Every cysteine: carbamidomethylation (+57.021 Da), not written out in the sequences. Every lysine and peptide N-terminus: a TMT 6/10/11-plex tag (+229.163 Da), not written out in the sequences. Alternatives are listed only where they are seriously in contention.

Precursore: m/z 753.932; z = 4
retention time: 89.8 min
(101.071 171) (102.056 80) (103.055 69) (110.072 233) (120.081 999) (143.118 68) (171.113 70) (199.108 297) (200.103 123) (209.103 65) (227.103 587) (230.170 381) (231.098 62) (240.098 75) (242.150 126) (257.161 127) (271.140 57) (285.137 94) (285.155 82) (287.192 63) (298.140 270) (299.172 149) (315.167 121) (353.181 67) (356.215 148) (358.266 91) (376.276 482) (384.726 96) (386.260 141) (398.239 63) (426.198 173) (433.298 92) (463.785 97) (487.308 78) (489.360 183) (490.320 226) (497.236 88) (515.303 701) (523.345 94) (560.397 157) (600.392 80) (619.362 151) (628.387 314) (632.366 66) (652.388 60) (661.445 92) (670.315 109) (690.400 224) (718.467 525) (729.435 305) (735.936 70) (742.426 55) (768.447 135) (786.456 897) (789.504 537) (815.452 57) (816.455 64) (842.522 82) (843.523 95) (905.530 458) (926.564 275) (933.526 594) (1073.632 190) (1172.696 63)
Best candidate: GVEITGFPEAQALGLQVFHAGTALK 99%
Chemical formula: C133[13C]8H224N32[15N]2O38; Calculated mass: 3011.6850 Da; Intensity explained: 83%; Bonds covered: 17 of 24; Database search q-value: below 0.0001; Taxon: Mus musculus; Precursor neutral mass: 3011.699 Da; Order taken from the database: P8-L13, G14-Q16
Explained peaks: 101.071 = imm Q, 102.056 = imm E, 110.072 = imm H, 120.081 = imm F, 143.118 = int LG-CO, 171.113 = int LG, 199.108 = int PE-CO, 200.103 = int AQ, 209.103 = int HA, 227.103 = int PE, 230.170 = tag ion, 242.150 = int LQ, 271.140 = int AQA, 285.137 = int FH, 287.192 = b_1, 298.140 = int PEA, 299.172 = int GLQ, 358.266 = a_2, 376.276 = y_1, 386.260 = b_2, 398.239 = int GLQV, 426.198 = int PEAQ, 463.785 = y_7^2, 487.308 = a_3, 489.360 = y_2, 497.236 = int PEAQA, 515.303 = b_3, 560.397 = y_3, 600.392 = a_4, 628.387 = b_4, 661.445 = y_4, 718.467 = y_5, 729.435 = b_5, 735.936 = y_12^2, 768.447 = b_6-H2O, 786.456 = b_6, 789.504 = y_6, 905.530 = a_7, 926.564 = y_7, 933.526 = b_7, 1073.632 = y_8, 1172.696 = y_9

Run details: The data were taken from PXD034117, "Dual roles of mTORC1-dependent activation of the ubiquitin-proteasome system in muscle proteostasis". Material from Mus musculus was analysed. Digestion enzyme: trypsin. Recorded on Q Exactive HF.